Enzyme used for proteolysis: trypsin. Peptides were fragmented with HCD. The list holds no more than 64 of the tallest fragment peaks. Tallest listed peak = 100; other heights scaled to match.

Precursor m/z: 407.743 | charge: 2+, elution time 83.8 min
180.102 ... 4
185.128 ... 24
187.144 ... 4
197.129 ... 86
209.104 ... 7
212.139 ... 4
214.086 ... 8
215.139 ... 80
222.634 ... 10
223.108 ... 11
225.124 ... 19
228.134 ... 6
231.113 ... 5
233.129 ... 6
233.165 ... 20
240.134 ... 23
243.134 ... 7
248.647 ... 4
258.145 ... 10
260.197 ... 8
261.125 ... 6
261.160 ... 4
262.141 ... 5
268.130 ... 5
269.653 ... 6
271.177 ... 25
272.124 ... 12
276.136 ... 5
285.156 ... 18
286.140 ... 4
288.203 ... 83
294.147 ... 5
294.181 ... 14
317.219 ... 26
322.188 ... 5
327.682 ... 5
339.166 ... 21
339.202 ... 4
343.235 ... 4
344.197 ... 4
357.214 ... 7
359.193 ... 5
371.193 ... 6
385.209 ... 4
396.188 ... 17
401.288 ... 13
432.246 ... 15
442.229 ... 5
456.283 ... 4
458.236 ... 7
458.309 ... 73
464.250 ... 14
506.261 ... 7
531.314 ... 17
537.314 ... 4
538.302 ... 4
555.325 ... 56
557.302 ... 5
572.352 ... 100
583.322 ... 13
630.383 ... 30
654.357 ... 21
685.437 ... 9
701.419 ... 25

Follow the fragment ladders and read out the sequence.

Precursor: m/z 407.743; charge: 2+; neutral mass: 813.471 Da.

Starting from water plus a proton (19.018), the y series reads from the C-terminus:
y2 288.203: +269.185 = perhaps L/I + R (order unknown)
y3 401.288: +113.085 = L/I
y4 458.309: +57.021 = G
y5 572.352: +114.043 = N
y6 685.437: +113.085 = L/I
How far from the last y ion to MH+? 129.04 = E

Partial sequence: ELNGL<gap 269.185>. Read L as L or I.

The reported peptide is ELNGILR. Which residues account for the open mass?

Gap 269.185 -> LR (269.185)
Peptide mass: 813.471 Da (calculated).

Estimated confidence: 99%
Peak labels:
288.203 → y2
401.288 → y3
458.309 → y4
572.352 → y5
685.437 → y6
243.134 → b2
271.177 → y2-NH3
555.325 → y5-NH3
225.124 → b2-H2O
339.166 → b3-H2O
396.188 → b4-H2O
215.139 → a2
228.134 → LN internal
285.156 → LNG internal
Probable co-eluting peptide: LAVVDGIK/2 at m/z 407.76, with b2 185.128, y2 260.197, y3 317.219, y4 432.246, y5 531.314, y6 630.383, y7 701.419